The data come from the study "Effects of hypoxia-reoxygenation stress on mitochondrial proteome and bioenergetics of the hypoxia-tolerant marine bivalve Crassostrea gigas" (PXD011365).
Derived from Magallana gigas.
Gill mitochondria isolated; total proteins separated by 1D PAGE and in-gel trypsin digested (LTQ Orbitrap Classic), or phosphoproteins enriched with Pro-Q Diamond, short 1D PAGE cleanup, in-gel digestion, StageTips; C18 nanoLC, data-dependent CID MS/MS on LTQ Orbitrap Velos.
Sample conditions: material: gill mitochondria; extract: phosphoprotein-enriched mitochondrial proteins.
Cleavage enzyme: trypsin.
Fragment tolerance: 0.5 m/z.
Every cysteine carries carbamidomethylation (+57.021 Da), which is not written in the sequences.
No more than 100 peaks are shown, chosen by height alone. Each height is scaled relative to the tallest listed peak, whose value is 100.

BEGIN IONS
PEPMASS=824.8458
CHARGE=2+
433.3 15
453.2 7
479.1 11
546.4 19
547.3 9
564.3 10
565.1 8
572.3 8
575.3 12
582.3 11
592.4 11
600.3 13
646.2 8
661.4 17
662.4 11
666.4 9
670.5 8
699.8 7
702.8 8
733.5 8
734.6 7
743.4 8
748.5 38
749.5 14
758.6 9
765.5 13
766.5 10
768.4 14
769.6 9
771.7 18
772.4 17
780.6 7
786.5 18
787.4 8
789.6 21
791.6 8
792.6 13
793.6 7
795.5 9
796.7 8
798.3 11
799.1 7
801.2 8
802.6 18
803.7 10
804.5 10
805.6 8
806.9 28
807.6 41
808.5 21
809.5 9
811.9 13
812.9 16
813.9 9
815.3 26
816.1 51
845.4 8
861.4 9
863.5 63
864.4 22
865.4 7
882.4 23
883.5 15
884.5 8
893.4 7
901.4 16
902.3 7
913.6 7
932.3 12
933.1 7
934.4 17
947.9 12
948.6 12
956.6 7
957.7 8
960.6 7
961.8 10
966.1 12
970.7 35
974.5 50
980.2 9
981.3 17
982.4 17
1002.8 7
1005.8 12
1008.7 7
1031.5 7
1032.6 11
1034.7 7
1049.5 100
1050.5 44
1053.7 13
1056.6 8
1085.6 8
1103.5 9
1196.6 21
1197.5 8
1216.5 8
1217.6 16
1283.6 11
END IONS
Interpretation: YSN[Deamidated]SFWDSDINGSR [0.98]
Mods: deamidation on N3 | Molecular formula: C71H97N19O27 | Calculated mass: 1647.6801 Da | Cleavages seen: 10 of 13 | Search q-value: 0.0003 | Measured neutral mass: 1647.677 Da | Order not fixed by the main ion series: N11-R14
Peak labels:
  433.3 y4
  453.2 b4
  546.4 y5
  547.3 y5 iso1
  572.3 a5
  582.3 b5-H2O
  600.3 b5
  661.4 y6
  699.8 y12²⁺
  743.4 y13²⁺
  748.5 y7
  749.5 y7 iso1
  768.4 b6-H2O
  786.5 b6
  787.4 b6 iso1
  816.1 precursor-H2O²⁺
  863.5 y8
  864.4 y8 iso1
  901.4 b7
  902.3 b7 iso1
  1031.5 y9-H2O
  1049.5 y9
  1050.5 y9 iso1
  1103.5 b9
  1196.6 y10
  1197.5 y10 iso1
  1216.5 b10
  1283.6 y11